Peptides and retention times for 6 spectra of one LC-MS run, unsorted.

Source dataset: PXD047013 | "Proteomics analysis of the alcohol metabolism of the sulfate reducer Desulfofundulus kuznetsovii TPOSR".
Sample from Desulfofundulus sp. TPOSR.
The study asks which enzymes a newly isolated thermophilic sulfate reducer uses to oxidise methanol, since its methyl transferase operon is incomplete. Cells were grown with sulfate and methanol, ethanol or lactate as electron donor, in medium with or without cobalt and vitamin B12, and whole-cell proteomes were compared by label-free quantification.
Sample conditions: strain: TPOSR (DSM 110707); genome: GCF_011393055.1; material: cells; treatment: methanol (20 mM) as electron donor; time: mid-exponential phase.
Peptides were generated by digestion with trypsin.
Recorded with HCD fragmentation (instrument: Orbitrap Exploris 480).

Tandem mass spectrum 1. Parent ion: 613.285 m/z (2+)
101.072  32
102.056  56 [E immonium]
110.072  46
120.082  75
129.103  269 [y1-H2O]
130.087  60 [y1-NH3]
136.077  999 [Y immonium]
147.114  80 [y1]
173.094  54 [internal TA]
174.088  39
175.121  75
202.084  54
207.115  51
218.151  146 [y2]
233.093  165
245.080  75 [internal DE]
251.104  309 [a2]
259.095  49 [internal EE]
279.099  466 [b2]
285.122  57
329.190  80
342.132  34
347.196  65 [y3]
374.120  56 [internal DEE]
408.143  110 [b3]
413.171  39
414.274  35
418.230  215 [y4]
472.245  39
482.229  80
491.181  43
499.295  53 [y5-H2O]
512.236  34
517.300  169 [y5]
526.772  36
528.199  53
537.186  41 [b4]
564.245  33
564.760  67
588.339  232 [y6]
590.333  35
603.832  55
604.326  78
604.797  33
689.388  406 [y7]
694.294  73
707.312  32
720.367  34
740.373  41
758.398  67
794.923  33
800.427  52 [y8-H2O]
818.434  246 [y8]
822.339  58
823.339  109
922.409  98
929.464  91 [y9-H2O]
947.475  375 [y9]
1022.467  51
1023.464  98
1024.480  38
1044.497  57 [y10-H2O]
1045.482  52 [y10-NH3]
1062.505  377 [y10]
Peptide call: YDEETAVAEAK
Confidence: 0.99
Retention time: 14.9 min

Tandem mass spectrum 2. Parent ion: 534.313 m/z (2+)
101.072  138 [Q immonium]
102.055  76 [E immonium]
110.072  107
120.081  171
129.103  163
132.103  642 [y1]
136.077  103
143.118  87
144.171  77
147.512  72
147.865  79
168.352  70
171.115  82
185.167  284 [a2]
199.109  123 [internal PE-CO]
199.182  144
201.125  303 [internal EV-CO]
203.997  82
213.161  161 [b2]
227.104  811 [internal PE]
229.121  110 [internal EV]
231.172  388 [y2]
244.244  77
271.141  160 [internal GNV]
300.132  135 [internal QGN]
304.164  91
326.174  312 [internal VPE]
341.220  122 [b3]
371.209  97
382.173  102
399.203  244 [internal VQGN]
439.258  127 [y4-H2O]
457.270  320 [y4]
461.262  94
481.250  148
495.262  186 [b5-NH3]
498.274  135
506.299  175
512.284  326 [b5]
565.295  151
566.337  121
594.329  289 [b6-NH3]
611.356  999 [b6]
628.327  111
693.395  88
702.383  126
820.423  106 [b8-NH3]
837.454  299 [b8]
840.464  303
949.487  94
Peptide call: IVQGNVPEVL
Confidence: 0.99
Retention time: 30.5 min

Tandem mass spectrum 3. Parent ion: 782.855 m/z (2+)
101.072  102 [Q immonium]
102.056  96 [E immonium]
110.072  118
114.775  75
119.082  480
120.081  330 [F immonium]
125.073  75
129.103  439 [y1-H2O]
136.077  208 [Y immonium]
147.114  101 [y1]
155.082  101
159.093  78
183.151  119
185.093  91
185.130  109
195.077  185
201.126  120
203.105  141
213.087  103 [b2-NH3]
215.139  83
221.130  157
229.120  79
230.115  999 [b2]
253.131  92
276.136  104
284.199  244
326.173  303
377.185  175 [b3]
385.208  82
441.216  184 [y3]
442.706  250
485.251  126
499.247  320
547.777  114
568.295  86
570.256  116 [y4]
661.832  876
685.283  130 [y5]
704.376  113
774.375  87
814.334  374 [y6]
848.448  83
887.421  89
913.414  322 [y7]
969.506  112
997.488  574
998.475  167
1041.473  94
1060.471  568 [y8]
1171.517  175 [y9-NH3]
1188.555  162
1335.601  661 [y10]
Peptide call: TQFQFVEDEYMK
Confidence: 0.99
Retention time: 31.8 min

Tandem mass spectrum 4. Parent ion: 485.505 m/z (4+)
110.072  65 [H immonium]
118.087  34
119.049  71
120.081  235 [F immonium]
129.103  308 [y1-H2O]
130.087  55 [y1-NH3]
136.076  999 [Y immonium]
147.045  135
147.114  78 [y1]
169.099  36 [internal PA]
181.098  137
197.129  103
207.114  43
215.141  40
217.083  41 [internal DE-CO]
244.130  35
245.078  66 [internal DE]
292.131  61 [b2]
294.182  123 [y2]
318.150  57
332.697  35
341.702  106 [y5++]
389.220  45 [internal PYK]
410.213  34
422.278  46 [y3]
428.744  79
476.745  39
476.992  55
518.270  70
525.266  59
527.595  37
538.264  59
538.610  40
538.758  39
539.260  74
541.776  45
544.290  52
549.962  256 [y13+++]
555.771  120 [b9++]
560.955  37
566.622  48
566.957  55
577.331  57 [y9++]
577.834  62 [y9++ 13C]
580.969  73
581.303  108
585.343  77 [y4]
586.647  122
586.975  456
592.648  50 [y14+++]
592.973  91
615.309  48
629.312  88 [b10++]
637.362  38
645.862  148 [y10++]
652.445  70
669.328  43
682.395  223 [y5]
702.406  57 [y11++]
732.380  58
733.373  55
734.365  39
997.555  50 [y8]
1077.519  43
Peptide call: YQDELHRPAFPYKFK
Confidence: 0.99
Retention time: 22.4 min

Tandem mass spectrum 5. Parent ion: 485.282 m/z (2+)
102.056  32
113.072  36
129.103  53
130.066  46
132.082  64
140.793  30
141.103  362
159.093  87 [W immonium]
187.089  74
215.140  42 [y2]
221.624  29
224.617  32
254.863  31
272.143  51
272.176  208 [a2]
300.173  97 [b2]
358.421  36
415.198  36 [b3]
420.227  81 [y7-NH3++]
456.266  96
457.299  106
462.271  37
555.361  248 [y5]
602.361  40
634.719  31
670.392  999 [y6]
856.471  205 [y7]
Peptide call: LWDALRPV
Confidence: 0.98
Retention time: 31.9 min

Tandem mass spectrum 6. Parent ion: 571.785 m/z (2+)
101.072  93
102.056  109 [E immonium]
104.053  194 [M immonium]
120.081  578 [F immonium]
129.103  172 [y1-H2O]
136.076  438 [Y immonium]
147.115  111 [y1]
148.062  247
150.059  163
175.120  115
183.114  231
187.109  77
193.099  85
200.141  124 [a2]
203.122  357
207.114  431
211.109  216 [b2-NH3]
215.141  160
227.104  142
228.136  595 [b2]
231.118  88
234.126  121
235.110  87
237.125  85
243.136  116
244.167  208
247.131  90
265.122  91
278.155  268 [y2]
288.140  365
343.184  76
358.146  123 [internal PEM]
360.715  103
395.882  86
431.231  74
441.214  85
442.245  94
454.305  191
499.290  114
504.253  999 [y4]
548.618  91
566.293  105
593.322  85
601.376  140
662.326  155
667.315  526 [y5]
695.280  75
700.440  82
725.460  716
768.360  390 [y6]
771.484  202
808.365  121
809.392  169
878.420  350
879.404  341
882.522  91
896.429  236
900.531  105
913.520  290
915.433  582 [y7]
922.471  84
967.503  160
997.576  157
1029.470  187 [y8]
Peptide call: LNFTYPEMK
Confidence: 0.99
Retention time: 28.6 min